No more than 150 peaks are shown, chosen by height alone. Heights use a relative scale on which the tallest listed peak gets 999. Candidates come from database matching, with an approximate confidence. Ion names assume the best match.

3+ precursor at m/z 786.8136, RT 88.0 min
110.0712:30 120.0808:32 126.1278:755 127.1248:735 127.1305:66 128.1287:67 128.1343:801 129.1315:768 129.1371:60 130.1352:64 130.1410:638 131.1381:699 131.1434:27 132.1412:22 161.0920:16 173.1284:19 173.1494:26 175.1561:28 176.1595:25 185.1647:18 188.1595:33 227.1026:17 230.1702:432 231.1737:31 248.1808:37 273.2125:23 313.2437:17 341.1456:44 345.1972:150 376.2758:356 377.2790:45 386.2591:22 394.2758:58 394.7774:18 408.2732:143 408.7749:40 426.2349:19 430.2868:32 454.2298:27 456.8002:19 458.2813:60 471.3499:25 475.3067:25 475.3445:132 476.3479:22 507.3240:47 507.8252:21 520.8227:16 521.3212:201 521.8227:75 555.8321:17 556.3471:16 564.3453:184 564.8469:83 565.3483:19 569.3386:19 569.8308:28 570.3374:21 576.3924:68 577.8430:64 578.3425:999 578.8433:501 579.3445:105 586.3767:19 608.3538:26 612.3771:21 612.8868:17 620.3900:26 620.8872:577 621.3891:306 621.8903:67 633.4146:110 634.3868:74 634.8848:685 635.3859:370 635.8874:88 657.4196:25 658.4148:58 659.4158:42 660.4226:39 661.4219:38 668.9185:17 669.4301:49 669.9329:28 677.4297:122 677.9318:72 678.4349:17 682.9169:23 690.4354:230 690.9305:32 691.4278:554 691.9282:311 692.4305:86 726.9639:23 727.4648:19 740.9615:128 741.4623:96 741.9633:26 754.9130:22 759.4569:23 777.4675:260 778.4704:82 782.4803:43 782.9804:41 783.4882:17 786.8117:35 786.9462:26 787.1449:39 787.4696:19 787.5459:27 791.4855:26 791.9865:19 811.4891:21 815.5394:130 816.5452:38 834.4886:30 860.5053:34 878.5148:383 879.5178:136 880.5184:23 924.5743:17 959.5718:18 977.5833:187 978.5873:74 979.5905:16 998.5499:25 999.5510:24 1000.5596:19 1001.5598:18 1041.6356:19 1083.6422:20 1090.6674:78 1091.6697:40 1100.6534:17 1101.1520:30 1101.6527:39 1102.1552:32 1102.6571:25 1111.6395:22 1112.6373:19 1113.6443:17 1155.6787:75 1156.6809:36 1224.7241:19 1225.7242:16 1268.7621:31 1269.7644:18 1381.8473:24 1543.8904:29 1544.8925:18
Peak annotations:
126.1278	reporter ion
127.1248	reporter ion
127.1305	reporter ion
128.1287	reporter ion
128.1343	reporter ion
129.1315	reporter ion
129.1371	reporter ion
130.1352	reporter ion
130.1410	reporter ion
131.1381	reporter ion
131.1434	reporter ion
132.1412	reporter ion+i
227.1026	int(PE)
230.1702	intact tag
231.1737	intact tag+i
341.1456	int(PEN)
345.1972	b1
376.2758	y1
377.2790	y1+i
408.2732	b3^2
408.7749	b3^2+i
430.2868	a2
454.2298	int(PENI)
456.8002	b4^2
458.2813	b2
471.3499	int(LK[+229.1629])
475.3445	y2
476.3479	y2+i
521.3212	b5^2
521.8227	b5^2+i
569.3386	b6-H2O^2
569.8308	b6-NH3^2
570.3374	b6-NH3^2+i
576.3924	y3
578.3425	b6^2
578.8433	b6^2+i
579.3445	b6^2+2i
633.4146	y4
634.3868	y14^3
634.8848	b7^2
635.3859	b7^2+i
635.8874	b7^2+2i
682.9169	b8-NH3^2
690.4354	y5
691.4278	b8^2
691.9282	b8^2+i
692.4305	b8^2+2i
740.9615	b9^2
741.4623	b9^2+i
741.9633	b9^2+2i
759.4569	y6-H2O
777.4675	y6
778.4704	y6+i
782.4803	b10-H2O^2
782.9804	b10-H2O^2+i
783.4882	b10-H2O^2+2i
786.8117	precursor^3
787.1449	precursor^3+i
791.4855	b10^2
791.9865	b10^2+i
815.5394	b3
816.5452	b3+i
860.5053	y7-H2O
878.5148	y7
879.5178	y7+i
880.5184	y7+2i
959.5718	y8-H2O
977.5833	y8
978.5873	y8+i
979.5905	y8+2i
1041.6356	b5
1090.6674	y9
1091.6697	y9+i
1155.6787	b6
1156.6809	b6+i
1268.7621	b7
1269.7644	b7+i
1381.8473	b8
1543.8904	y13
1544.8925	y13+i
Peptide call: [+229.1629]-DLK[+229.1629]PENILVTSGGTVK[+229.1629]
Probability correct: 99%
Theoretical neutral mass: 2357.4138 Da; Mass error: +2.2 ppm; Matched intensity: 81%; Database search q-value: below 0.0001; Source protein: Cyclin-dependent kinase 4 (CDK4, P11802); Precursor neutral mass: 2357.419 Da; Residues the ladder does not order: none

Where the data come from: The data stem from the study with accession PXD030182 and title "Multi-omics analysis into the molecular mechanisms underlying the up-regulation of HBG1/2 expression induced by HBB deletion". Sample origin: Homo sapiens. Experimental condition: strain: HUDEP2; material: cells; mixed conditions: wild type and HBB knockout. Digested with trypsin. Which instrument and fragmentation? LTQ Orbitrap and HCD.